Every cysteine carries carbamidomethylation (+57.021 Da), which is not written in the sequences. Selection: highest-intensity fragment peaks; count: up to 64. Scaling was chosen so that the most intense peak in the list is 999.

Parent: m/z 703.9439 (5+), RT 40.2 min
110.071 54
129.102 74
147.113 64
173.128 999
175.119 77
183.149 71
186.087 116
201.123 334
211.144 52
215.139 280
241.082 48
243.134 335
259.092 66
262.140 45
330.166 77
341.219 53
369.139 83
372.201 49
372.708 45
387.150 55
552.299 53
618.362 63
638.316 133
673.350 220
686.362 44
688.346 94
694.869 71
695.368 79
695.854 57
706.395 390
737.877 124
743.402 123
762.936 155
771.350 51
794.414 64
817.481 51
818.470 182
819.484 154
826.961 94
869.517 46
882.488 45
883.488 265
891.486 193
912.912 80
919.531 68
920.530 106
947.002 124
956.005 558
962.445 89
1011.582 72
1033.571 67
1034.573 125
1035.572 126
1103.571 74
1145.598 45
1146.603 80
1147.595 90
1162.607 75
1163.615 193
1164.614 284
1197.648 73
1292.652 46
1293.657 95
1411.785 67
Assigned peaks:
y1 +K: 147.113
y9: 1103.571
y12++ +SGQ: 688.346
y13++ +V: 737.877
y14++ +L: 794.414
b2 +IE: 243.134
b3 +S: 330.166
b15++: 771.350
y1-H2O: 129.102
a2: 215.139
immonium H: 110.071
Sequence: IESSSSHVAEGQTLDLNCLVSGQPHAQVTWHK
Assignment confidence: probable, 90%
Molecular formula: C150H235N45O51S
Calculated mass: 3514.6899 Da
Share of listed intensity explained: 16%
Backbone bonds with an ion: 8 of 31
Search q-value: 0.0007
Source protein: Basement membrane-specific heparan sulfate proteoglycan core protein (HSPG2, A0AAA9TDR0)
Residues: 2452-2483
Order not fixed by the main ion series: I1-E2, S4-D15, L16-C18, S21-Q23, P24-H31

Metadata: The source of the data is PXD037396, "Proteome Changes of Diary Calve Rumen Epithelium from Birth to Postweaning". Organism: Bos taurus. Conditions of this sample: strain: Holstein; material: rumen epithelium. The peptides come from proteins digested with trypsin. Instrument: Q Exactive HF; fragmentation: HCD.